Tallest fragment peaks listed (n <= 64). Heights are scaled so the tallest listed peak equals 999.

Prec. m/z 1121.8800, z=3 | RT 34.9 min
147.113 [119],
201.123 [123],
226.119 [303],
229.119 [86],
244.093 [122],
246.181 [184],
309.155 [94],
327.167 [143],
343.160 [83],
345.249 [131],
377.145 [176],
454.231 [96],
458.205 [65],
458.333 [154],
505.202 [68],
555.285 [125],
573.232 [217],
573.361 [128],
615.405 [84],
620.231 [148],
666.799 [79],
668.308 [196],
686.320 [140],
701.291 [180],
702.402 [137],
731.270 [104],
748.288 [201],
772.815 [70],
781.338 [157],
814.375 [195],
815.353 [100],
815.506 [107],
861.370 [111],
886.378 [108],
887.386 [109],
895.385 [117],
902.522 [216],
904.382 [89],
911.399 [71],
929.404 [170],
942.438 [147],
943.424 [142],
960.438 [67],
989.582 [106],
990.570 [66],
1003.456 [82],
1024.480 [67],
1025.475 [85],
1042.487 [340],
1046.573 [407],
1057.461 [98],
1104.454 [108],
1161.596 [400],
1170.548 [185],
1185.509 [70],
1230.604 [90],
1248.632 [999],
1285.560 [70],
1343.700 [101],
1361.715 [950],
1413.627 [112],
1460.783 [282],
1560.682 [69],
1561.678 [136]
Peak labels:
147.113 → y1 +K
246.181 → y2 +V
345.249 → y3 +V
458.333 → y4 +L
573.361 → y5 +D
702.402 → y6 +E
902.522 → y8 +SL
1046.573 → y10 +GS
1161.596 → y11 +D
1248.632 → y12 +S
1361.715 → y13 +I
1460.783 → y14 +V
229.119 → b2 +DL
454.231 → b4 +PQ
686.320 → b6 +TM
929.404 → b8 +DQ
1042.487 → b9 +I
1170.548 → b10 +Q
1413.627 → b12 +DQ
1343.700 → y13-H2O
668.308 → b6-H2O
911.399 → b8-H2O
1024.480 → b9-H2O
201.123 → a2
226.119 → internal PQ
244.093 → internal DQ
309.155 → internal PQT-H2O
327.167 → internal PQT
343.160 → internal NDL
377.145 → internal FND
458.205 → internal PQTM
505.202 → internal DQFN
573.232 → internal PQTMD
701.291 → internal PQTMDQ
1025.475 → b9-H2O iso1
Assignment: DLPQTMDQIQDQFNDLVISDGSSLEDLVVK as its M+1 isotope - high
PTMs: none
Intensity explained: 70%
Bonds covered: 19 of 29

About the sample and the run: The biological source of the sample is Homo sapiens. Sample conditions: strain: HEK293T; material: virus-like particles; genotype: GAG-unrelated bait (control). Peptides were produced with trypsin as the protease. The peptide ions were fragmented by HCD.